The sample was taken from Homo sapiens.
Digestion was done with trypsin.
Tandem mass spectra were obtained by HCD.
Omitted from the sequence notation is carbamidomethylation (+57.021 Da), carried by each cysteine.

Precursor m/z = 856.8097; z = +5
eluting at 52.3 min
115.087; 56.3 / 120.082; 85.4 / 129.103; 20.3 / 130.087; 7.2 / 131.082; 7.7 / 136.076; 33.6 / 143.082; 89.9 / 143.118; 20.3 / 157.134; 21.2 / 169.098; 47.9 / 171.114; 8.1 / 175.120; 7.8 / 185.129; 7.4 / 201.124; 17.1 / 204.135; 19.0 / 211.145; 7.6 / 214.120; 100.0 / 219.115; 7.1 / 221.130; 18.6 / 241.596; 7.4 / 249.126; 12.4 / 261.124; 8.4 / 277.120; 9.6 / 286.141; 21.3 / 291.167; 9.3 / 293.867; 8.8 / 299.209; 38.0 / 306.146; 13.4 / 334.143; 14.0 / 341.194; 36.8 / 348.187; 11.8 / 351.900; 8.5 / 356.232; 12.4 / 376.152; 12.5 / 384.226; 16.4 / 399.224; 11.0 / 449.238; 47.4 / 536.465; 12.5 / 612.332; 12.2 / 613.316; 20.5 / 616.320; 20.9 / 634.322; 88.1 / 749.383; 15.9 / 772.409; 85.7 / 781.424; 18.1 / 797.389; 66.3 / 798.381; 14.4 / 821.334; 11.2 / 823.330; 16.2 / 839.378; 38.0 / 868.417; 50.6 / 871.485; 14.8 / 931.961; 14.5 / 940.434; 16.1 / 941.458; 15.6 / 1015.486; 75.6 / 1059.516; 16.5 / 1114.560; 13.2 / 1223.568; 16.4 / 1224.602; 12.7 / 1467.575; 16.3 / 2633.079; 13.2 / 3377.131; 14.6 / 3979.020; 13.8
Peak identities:
204.135  y2 +GK
291.167  y3 +S
348.187  y4 +G
449.238  y5 +T
634.322  y7 +GQ
797.389  y8 +Y
868.417  y9 +A
1015.486  y10 +F
129.103  y1-18
130.087  y1-17
286.141  internal-LDG
120.082  immonium F
136.076  immonium Y
Proposed peptides: {"VFPPGSGQDEVFEEIAM[Oxidation]LVQSALDGYPVCIFAYGQTGSGK": "tentative"}
Neutral mass: 4279.012 Da